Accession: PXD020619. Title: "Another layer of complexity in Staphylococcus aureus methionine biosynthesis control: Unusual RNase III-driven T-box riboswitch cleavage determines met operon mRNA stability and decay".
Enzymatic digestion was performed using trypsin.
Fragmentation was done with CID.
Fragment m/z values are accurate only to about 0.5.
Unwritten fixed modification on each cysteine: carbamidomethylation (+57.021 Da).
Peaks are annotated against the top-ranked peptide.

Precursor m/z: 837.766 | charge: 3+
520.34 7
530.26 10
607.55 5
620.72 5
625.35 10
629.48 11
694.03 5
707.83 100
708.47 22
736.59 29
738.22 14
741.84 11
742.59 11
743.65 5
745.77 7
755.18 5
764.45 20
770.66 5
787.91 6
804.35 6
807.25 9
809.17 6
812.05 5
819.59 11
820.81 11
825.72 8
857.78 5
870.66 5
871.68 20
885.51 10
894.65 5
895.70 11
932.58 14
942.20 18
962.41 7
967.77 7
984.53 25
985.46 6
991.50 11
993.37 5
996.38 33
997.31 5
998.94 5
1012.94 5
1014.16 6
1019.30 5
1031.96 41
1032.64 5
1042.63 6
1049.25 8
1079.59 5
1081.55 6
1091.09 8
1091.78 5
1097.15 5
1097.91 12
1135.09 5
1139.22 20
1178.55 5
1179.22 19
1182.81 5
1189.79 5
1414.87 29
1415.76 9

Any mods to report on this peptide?
Yes. Mods: a heavy SILAC label on K11 and a heavy SILAC label on K22.

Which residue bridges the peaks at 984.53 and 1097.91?
Gap 113.38: leucine or isoleucine (L/I), residue mass 113.08.

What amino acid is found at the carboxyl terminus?
K (lysine).

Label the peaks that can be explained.
530.26 = y4, 629.48 = y5, 742.59 = y6, 871.68 = y7, 984.53 = y8, 1097.91 = y9, 932.58 = y15++, 996.38 = y17++, 1031.96 = y18++, 1139.22 = y20++, 1182.81 = y21++, 520.34 = b5, 1414.87 = b13, 707.83 = b13++, 764.45 = b14++, 885.51 = b16++, 942.20 = b17++, 991.50 = b18++, 1049.25 = b19++, 1179.22 = b21++, 743.65 = y6 M+1, 985.46 = y8 M+1, 1415.76 = b13 M+1

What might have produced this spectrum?
FSDVAGADEEK(+8)QELIEIVDFLK(+8)
Confidence: 99%

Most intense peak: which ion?
Ion: b13++. m/z: 707.83. Corresponds to the first 13 residues (FSDVAGADEEKQE), charge 2+.

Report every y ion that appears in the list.
y4, y5, y6, y7, y8, y9, y15, y17, y18, y20 and y21.

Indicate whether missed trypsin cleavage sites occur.
No site was missed.